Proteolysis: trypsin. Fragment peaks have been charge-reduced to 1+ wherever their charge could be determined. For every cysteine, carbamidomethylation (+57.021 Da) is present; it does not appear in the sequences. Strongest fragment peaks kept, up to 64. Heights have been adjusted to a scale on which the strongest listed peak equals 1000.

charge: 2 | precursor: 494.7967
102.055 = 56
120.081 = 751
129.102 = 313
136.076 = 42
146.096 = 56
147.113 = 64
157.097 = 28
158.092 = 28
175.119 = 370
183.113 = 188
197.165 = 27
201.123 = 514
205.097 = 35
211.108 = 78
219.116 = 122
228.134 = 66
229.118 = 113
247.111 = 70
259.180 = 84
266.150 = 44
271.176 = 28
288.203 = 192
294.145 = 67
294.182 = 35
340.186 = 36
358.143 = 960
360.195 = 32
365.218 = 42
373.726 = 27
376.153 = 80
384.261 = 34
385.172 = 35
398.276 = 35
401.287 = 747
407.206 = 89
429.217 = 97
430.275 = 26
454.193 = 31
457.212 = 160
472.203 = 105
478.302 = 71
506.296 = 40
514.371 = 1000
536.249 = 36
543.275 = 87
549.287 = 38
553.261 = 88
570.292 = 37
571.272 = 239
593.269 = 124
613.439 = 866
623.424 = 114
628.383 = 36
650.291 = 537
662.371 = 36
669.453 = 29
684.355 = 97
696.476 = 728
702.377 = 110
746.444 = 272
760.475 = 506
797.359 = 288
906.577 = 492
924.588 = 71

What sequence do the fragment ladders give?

Precursor neutral mass is 987.579 Da (m/z 494.7967, charge state 2+).

y ladder as read from the C-terminus, with water plus a proton (19.018) as the base:
y1 175.119: +156.101 = R
y2 288.203: +113.084 = L/I
y3 401.287: +113.084 = L/I
y4 514.371: +113.084 = L/I
y5 613.439: +99.068 = V
y6 760.475: +147.036 = M(+15.99)
Gap from the last y ion to MH+: 228.11 = maybe D + L/I, or E + V, or M + P; order not shown

For the b series, read from the N-terminus and start from a proton (1.007):
b2 229.118: +228.111 = maybe D + L/I, or E + V, or M + P; order not shown
b3 376.153: +147.035 = M(+15.99)

Partial sequence: <228.111>M(+15.99)VLLLR. Mass does not tell L from I, so L stands for either.

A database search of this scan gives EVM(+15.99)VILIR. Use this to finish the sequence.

228.111: EV, 228.111 by calculation
The whole peptide comes to 987.579 Da, against 987.579 measured.

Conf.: 0.99
Fragment ions:
102.055,a1
158.092,y1-NH3
175.119,y1
201.123,a2
211.108,b2-H2O
219.116,int VM(+15.99)-CO
229.118,b2
247.111,int VM(+15.99)
271.176,y2-NH3
288.203,y2
358.143,b3-H2O
360.195,int M(+15.99)VI
376.153,b3
384.261,y3-NH3
398.276,y7-CH4SO^2
401.287,y3
430.275,y7^2
457.212,b4-H2O
514.371,y4
570.292,b5-H2O
613.439,y5
696.476,y6-CH4SO
760.475,y6